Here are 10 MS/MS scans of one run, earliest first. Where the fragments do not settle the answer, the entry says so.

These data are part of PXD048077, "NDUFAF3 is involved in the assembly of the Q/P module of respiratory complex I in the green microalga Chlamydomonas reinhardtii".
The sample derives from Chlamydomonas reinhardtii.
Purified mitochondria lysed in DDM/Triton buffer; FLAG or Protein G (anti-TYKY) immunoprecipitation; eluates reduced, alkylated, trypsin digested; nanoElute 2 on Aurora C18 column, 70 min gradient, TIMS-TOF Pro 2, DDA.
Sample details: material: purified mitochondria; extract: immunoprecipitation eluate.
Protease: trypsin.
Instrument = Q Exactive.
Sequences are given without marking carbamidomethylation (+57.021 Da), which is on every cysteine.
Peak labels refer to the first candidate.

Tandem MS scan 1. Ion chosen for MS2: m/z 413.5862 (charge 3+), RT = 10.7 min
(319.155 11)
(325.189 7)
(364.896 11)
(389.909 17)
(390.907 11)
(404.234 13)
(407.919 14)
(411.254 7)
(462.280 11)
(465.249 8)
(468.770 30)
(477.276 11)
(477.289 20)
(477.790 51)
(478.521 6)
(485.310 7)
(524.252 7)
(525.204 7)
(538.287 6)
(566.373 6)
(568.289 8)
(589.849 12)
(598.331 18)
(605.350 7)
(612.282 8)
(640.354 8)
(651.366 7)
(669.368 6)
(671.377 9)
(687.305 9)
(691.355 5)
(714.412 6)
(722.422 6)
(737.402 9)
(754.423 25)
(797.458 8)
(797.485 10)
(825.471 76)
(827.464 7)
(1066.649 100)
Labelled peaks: y8 at 825.471 | y9++ +K at 477.289 | y10 +L at 1066.649 | b5 at 485.310 | y3-NH3 at 411.254 | y6-NH3 at 640.354 | y7-NH3 at 737.402 | y8-H2O++ at 404.234 | y9-NH3++ at 468.770 | b8-H2O at 722.422
Assignment: ATLKAPSAAPRR
Certainty: fairly confident
Modified residues: none
Precursor mass error: +9.1 ppm
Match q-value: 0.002
Taxon: Chlamydomonas reinhardtii

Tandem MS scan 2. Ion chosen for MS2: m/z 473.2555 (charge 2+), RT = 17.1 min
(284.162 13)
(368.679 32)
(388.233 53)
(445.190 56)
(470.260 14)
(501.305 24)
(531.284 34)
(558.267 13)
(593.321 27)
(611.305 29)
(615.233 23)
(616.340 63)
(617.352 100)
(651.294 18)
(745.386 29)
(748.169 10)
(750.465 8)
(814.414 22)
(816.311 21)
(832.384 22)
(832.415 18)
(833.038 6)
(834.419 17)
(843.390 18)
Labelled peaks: y4 at 388.233 | y5 +L at 501.305 | y6 +D at 616.340 | y7 +E at 745.386 | y8 +S at 832.415 | b4 at 445.190 | b5 +L at 558.267 | y8-H2O at 814.414 | b6-H2O at 611.305
Assignment: LSEDLAAAR
Certainty: confident
Modified residues: none
Precursor mass error: +3.9 ppm
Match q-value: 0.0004
Taxon: Chlamydomonas reinhardtii

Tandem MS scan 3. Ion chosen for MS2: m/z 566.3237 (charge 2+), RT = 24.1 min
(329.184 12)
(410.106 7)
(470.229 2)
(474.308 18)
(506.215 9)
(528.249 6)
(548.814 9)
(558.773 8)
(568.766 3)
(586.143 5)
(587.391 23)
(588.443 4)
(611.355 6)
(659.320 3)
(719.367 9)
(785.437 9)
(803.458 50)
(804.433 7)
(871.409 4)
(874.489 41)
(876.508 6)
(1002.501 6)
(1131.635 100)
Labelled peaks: y4 at 474.308 | y5 +L at 587.391 | y7 +SE at 803.458 | y8 +A at 874.489 | b3 +EKA at 329.184
Assignment: EKASELVSLR
Certainty: fairly confident
Modified residues: none
Precursor mass error: +2.9 ppm
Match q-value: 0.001

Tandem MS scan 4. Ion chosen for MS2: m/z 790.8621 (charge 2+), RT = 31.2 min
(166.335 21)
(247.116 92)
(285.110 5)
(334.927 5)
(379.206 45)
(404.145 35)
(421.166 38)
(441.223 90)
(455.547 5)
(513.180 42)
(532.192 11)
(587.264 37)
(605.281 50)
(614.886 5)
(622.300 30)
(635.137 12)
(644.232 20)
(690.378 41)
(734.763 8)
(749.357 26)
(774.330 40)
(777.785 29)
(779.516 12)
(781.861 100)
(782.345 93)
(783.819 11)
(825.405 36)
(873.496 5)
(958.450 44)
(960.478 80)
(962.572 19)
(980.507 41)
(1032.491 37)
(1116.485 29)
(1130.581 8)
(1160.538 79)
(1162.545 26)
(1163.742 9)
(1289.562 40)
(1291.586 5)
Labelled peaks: y3 +EHR at 441.223 | y7 at 960.478 | y9 +EA at 1160.538 | b3 +QYE at 421.166 | y4-NH3 at 587.264 | b3-NH3 at 404.145 | b7-NH3 at 774.330 | precursor-H2O++ at 781.861 | precursor-NH3++ at 782.345
Assignment: QYEEAGIWYEHR
Certainty: leaning

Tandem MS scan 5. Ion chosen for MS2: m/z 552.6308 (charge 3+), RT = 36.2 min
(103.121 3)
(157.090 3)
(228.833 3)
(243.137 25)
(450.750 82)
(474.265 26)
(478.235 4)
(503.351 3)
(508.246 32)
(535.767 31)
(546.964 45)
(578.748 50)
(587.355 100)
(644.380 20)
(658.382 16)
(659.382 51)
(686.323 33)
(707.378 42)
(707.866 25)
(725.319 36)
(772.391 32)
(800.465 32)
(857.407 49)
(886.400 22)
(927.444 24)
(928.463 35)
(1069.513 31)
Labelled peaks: y4 at 474.265 | y5 +L at 587.355 | y6 +A at 658.382 | y8 +AA at 800.465 | y14++ at 707.378 | b2 +LE at 243.137 | b9 at 927.444 | b11 +AA at 1069.513
Assignment: LEEERAGAAAALEGLR
Certainty: fairly confident
Modified residues: none
Precursor mass error: +4.1 ppm
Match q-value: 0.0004
Taxon: Chlamydomonas reinhardtii

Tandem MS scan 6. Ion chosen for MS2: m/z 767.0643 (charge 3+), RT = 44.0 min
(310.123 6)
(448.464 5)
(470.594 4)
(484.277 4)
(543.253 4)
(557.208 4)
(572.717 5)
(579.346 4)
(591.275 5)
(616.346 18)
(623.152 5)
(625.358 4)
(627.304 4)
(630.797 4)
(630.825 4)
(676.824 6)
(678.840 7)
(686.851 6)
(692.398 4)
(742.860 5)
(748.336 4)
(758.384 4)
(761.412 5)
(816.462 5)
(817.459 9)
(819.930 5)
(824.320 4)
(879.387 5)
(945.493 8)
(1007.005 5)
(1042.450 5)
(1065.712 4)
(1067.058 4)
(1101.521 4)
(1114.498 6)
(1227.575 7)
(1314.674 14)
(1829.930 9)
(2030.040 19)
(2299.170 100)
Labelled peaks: y6 at 616.346 | y8 +TV at 816.462 | y9 +E at 945.493 | y14++ at 761.412 | y19 at 2030.040 | b9 at 879.387 | y19-NH3++ at 1007.005 | precursor at 2299.170
Assignment: APTQAGHDTAYLKETVGEALAR
Certainty: fairly confident
Modified residues: none
Precursor mass error: +4.6 ppm
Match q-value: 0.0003
Taxon: Chlamydomonas reinhardtii

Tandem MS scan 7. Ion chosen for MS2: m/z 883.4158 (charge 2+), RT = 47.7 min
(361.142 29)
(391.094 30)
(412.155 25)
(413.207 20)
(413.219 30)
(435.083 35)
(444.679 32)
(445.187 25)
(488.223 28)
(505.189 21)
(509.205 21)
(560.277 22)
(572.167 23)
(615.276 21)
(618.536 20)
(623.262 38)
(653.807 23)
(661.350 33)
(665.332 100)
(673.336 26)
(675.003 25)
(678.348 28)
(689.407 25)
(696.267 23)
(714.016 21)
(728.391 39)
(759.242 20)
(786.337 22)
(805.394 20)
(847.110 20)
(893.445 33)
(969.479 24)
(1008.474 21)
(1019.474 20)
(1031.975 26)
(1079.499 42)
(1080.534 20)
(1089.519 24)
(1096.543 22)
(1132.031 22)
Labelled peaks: y6 at 665.332 | y8 +EV at 893.445 | y9 +D at 1008.474 | y10 +A at 1079.499
Assignment: EAGGVCIADEVQTGFGR
Certainty: fairly confident
Modified residues: only the fixed ones
Precursor mass error: +3.9 ppm
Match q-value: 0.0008
Taxon: Chlamydomonas reinhardtii

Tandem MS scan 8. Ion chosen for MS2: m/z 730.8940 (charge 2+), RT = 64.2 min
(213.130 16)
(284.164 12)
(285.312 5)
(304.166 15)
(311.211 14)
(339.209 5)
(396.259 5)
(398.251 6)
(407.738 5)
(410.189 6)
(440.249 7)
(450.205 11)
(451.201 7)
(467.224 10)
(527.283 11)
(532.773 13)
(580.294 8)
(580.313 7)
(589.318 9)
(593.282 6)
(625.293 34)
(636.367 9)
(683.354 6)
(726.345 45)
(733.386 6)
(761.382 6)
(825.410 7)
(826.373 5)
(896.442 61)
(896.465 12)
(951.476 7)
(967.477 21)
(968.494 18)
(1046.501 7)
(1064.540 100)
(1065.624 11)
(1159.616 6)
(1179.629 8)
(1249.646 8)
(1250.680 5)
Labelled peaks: y2 +ER at 304.166 | y3 +Y at 467.224 | y5 +SA at 625.293 | y6 +T at 726.345 | y7 +V at 825.410 | y8 +A at 896.442 | y9 +A at 967.477 | y10 +P at 1064.540 | y10++ at 532.773 | y11++ +L at 589.318 | b3 +[+42.0106]-AVA at 284.164 | b7 at 636.367 | y3-NH3 at 450.205 | y11-H2O at 1159.616 | y11-H2O++ at 580.313 | internal PAAVT at 440.249 | internal PAAVTS at 527.283
Assignment: [+42.0106]-AVALPAAVTSAYER
Certainty: confident
Modified residues: acetylation on the N-terminus
Precursor mass error: +4.3 ppm
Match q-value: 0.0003
Taxon: Chlamydomonas reinhardtii

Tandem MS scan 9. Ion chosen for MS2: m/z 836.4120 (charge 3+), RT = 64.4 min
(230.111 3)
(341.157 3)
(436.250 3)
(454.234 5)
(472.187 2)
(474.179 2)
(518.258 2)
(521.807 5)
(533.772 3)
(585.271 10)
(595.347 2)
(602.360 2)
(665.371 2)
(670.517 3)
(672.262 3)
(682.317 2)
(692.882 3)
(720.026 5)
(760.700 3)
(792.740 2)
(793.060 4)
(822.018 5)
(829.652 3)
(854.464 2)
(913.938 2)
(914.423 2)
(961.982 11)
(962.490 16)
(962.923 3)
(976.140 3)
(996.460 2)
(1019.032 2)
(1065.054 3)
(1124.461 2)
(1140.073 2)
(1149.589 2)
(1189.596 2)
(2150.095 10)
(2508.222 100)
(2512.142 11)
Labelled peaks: y7++ at 436.250 | y16++ at 961.982 | y18 +NL at 2150.095 | y19++ +E at 1140.073 | b4 at 472.187 | b5 +L at 585.271 | b6 +P at 682.317 | b9 +DAQ at 996.460 | y7-NH3 at 854.464 | y16++ isotope at 962.490
Assignment: MPENLPDAQEPLWDRAPLMQR
Certainty: fairly confident
Modified residues: none
Precursor mass error: +1.8 ppm
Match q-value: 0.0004
Taxon: Chlamydomonas reinhardtii

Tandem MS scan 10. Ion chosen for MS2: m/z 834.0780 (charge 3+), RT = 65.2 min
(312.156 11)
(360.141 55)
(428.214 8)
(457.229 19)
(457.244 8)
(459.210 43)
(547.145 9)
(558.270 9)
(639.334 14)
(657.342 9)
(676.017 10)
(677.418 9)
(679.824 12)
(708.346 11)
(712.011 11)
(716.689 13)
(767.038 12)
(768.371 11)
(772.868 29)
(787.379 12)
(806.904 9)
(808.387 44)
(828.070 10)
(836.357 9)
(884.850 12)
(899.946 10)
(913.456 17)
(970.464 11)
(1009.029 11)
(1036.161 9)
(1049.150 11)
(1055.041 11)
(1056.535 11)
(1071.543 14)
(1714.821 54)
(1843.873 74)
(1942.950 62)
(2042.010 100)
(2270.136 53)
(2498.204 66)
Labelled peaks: y13++ at 679.824 | y14++ +G at 708.346 | y15++ +E at 772.868 | y16++ +A at 808.387 | y17 +V at 1714.821 | y18 +E at 1843.873 | y19 +V at 1942.950 | y20 +V at 2042.010 | y22 +EV at 2270.136 | b3 +TEE at 360.141 | b4 +V at 459.210 | b5 +V at 558.270 | b6 +V at 657.342 | b6-H2O at 639.334 | b7-H2O at 768.371 | precursor-H2O+++ at 828.070 | internal EEVV at 457.229
Assignment: TEEVVVEVAEGDAADVDRAVEAAR
Certainty: fairly confident
Modified residues: none
Precursor mass error: +1.3 ppm
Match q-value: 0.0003
Taxon: Chlamydomonas reinhardtii